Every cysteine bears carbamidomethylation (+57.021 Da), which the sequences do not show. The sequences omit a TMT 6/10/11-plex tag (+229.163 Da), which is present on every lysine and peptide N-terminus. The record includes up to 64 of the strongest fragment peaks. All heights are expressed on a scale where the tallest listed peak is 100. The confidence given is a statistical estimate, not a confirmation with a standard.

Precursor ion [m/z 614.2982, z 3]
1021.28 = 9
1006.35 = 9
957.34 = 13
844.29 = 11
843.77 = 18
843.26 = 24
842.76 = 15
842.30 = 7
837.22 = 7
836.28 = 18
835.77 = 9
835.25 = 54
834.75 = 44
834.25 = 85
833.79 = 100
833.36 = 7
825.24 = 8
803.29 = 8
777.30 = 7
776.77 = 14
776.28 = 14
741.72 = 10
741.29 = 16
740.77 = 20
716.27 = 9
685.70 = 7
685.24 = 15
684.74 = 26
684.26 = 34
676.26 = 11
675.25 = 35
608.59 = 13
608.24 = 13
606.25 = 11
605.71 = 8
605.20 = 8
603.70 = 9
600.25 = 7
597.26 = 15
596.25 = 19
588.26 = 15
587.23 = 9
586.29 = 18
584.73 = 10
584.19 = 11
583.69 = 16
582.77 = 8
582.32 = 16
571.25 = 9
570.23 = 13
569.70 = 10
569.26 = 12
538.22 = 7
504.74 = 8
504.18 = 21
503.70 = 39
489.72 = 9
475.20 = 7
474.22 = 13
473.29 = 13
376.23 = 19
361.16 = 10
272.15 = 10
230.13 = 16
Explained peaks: y3 at 361.16 | y4 at 474.22 | y5 at 588.26 | y6 at 675.25 | y9 at 1021.28 | b3 at 586.29 | b7 at 1006.35 | b7++ at 503.70 | b8++ at 583.69 | b10++ at 684.26 | b11++ at 740.77 | b12++ at 776.28 | b13++ at 833.79 | y2-H2O at 272.15 | y5-H2O at 570.23 | b3-NH3 at 569.26 | b4-NH3 at 716.27 | b5-NH3 at 803.29 | prec-H2O+++ at 608.24 | b3 isotope at 587.23 | y6 isotope at 676.26
Assignment: RAEFSGECSNLADR
Probability correct: 0.99
Other possibilities: none in contention
Modified residues: only the fixed ones
Elemental formula: C72[13C]4H122N23[15N]O27S
Theoretical neutral mass: 1839.8737 Da
Precursor error: -0.5 ppm
Share of listed intensity explained: 39%
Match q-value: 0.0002
Protein: Beta-crystallin B1 (CRYBB1, P53674)
Measured neutral mass: 1839.873 Da
Order not shown by the fragments: R1-E3, F4-S5, G6-E7

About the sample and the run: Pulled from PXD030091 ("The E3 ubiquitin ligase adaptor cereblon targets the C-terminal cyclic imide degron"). Organisms in this study: Homo sapiens and Bos taurus. Sample details: strain: MM.1S; material: cells. Protease for the digest: trypsin. Fragmentation: CID; instrument: Orbitrap Fusion Lumos. MS2 resolution: low (0.5 m/z tolerance).